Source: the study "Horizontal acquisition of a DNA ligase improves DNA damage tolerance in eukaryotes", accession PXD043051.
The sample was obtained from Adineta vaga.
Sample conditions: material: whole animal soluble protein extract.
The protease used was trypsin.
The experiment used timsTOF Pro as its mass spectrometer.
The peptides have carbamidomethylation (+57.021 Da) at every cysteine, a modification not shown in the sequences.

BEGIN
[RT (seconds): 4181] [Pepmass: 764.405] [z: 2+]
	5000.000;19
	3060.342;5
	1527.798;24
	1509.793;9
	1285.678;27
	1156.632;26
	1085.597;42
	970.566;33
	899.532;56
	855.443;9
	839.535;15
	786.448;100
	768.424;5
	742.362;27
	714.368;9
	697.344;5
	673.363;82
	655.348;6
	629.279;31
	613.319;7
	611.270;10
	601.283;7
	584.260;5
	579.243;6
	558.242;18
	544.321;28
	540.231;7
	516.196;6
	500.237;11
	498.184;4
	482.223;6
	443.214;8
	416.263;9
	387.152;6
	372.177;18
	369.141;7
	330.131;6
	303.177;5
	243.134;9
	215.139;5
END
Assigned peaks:
303.177,y2 +QR
416.263,y3 +L
544.321,y4 +Q
673.363,y5 +E
786.448,y6 +I
899.532,y7 +L
970.566,y8 +A
1085.597,y9 +D
1156.632,y10 +A
1285.678,y11 +E
243.134,b2 +LE
372.177,b3 +E
443.214,b4 +A
558.242,b5 +D
629.279,b6 +A
742.362,b7 +L
855.443,b8 +I
655.348,y5-H2O
540.231,b5-H2O
611.270,b6-H2O
215.139,a2
601.283,a6
714.368,a7
1527.798,prec
330.131,internal EEA
387.152,internal EADA
Matches: {"LEEADALIEQLQR": "99%"}
Formula: C65H110N18O24; Matched intensity: 85%; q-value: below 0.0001; Order taken from the database: L1-E2, Q12-R13